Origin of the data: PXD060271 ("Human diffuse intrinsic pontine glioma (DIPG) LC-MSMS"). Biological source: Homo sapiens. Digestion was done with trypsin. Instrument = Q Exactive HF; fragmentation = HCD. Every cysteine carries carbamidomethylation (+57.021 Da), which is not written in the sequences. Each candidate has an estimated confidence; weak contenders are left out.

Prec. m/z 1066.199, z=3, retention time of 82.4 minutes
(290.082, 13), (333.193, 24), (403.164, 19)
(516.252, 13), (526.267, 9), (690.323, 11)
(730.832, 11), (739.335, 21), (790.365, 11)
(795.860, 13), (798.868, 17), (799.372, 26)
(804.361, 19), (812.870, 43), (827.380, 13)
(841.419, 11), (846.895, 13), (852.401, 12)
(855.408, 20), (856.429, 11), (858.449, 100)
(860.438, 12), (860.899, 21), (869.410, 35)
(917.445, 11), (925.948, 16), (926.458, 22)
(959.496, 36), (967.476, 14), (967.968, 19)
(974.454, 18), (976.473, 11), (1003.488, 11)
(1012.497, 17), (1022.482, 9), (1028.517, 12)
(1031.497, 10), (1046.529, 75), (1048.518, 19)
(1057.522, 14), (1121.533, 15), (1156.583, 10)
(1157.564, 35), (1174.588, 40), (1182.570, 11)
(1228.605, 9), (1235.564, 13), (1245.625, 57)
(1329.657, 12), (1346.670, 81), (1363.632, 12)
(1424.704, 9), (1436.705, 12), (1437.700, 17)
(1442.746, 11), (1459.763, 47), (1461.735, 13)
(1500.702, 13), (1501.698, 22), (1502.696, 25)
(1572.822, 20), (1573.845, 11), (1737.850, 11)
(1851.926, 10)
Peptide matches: {"FDGNKQHFFNQNFLLTAQSTPNNTVWK": "almost certain, 99%"}
Mods: none
Chemical formula: C146H210N40O42
Intensity explained: 65%
Backbone bonds with an ion: 15 of 26
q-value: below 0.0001
Organism: Homo sapiens
Peak labels: 333.193 is y2 | 526.267 is internal-PNNTV | 690.323 is b6 | 739.335 is b12(2+) | 804.361 is b13-NH3(2+) | 812.870 is b13(2+) | 827.380 is b7 | 841.419 is y7-NH3 | 858.449 is y7 | 860.899 is b14-NH3(2+) | 869.410 is b14(2+) | 917.445 is b15-NH3(2+) | 925.948 is b15(2+) | 926.458 is b15(2+)+i | 959.496 is y8 | 967.476 is b16-H2O(2+) | 967.968 is b16-NH3(2+) | 974.454 is b8 | 976.473 is b16(2+) | 1003.488 is b17-NH3(2+) | 1028.517 is y9-H2O | 1046.529 is y9 | 1156.583 is y10-H2O | 1157.564 is y10-NH3 | 1174.588 is y10 | 1228.605 is y11-NH3 | 1235.564 is b10 | 1245.625 is y11 | 1329.657 is y12-NH3 | 1346.670 is y12 | 1363.632 is b11 | 1459.763 is y13